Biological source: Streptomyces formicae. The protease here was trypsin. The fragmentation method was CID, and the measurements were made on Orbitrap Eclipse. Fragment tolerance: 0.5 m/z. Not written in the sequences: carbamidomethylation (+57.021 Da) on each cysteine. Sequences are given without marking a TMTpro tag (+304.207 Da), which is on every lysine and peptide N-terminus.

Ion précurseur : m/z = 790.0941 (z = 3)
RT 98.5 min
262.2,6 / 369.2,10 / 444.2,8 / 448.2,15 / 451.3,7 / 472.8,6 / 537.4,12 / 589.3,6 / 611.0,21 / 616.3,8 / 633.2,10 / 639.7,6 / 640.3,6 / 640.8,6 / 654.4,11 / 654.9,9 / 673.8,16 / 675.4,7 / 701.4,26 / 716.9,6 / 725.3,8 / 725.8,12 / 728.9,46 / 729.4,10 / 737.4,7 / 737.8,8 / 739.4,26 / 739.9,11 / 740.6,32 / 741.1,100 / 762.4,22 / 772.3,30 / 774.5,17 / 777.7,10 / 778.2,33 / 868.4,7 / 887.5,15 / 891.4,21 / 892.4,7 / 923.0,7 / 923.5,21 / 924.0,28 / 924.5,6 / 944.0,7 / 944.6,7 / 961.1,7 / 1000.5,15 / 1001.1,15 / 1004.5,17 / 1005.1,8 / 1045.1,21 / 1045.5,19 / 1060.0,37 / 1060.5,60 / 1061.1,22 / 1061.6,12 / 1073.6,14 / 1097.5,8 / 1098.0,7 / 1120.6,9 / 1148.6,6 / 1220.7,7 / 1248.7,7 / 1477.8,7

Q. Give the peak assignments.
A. 262.2 is y2; 448.2 is y4; 633.2 is y6; 762.4 is y7; 891.4 is y8; 1004.5 is y9; 1148.6 is y11; 741.1 is y14++; 675.4 is b4; 774.5 is b5; 887.5 is b6; 944.6 is b7; 472.8 is b7++; 1073.6 is b8; 537.4 is b8++; 1220.7 is b9; 611.0 is b9++; 654.4 is b10++; 1477.8 is b12; 739.4 is b12++; 868.4 is b14++; 961.1 is b16++; 1097.5 is b19++; 616.3 is y6-NH3; 673.8 is b11-H2O++; 1045.1 is b18-H2O++; 892.4 is y8 13C

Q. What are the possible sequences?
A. IGSIVLGEFSGIEEGQSVSR
Posterior probability: 99%

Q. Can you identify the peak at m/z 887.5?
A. m/z 887.5 corresponds to b6, i.e. the first 6 residues (IGSIVL), charge 1+.

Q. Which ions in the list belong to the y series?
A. y2, y4, y6, y7, y8, y9, y11 and y14.